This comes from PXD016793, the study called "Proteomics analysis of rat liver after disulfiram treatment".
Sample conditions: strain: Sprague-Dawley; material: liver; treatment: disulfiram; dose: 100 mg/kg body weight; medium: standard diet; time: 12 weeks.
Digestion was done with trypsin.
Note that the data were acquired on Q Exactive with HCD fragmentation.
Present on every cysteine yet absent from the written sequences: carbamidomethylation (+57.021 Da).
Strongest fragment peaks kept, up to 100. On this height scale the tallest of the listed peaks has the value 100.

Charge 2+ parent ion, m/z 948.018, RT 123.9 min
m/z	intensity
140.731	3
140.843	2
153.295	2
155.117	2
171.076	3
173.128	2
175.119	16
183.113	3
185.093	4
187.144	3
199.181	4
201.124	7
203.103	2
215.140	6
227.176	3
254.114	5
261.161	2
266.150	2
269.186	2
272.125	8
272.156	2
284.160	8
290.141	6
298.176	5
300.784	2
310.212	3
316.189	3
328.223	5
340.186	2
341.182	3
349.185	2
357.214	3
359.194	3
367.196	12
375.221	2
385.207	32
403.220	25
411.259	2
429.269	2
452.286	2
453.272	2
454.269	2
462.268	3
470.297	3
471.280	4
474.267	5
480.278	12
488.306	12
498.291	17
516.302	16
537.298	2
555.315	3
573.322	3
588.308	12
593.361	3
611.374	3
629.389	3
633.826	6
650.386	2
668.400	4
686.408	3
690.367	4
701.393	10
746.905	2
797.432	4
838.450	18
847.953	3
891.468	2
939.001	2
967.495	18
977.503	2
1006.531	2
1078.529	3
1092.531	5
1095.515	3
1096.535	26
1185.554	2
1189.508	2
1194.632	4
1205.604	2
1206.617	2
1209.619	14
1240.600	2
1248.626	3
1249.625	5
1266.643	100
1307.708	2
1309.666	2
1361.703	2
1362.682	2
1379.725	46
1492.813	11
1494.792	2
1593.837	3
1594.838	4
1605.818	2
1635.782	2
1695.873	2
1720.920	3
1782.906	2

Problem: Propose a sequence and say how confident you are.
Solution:
1) ISTTLIGLEEHLNALDR	99%

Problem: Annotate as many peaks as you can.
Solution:
* 173.128 = a2
* 175.119 = y1
* 183.113 = b2-H2O
* 185.093 = internal TT-H2O
* 187.144 = internal TL-CO
* 199.181 = internal LI-CO
* 201.124 = b2
* 203.103 = internal TT
* 215.140 = internal TL
* 227.176 = internal LI
* 284.160 = b3-H2O
* 290.141 = y2
* 298.176 = internal TTL-H2O
* 310.212 = internal TLI-H2O
* 316.189 = internal TTL
* 328.223 = internal TLI
* 375.221 = a4
* 385.207 = b4-H2O
* 403.220 = b4
* 429.269 = internal TTLI
* 474.267 = y4
* 488.306 = a5
* 498.291 = b5-H2O
* 516.302 = b5
* 588.308 = y5
* 611.374 = b6-H2O
* 629.389 = b6
* 633.826 = y11++
* 668.400 = b7-H2O
* 686.408 = b7
* 690.367 = y12++
* 701.393 = y6
* 746.905 = b14++
* 797.432 = y14++
* 838.450 = y7
* 847.953 = y15++
* 891.468 = y16++
* 939.001 = precursor-H2O++
* 967.495 = y8
* 1078.529 = y9-H2O
* 1096.535 = y9
* 1194.632 = b11
* 1209.619 = y10
* 1248.626 = y11-H2O
* 1249.625 = y11-NH3
* 1266.643 = y11
* 1307.708 = b12
* 1361.703 = y12-H2O
* 1362.682 = y12-NH3
* 1379.725 = y12
* 1492.813 = b14
* 1593.837 = y14
* 1594.838 = y14 13C
* 1720.920 = b16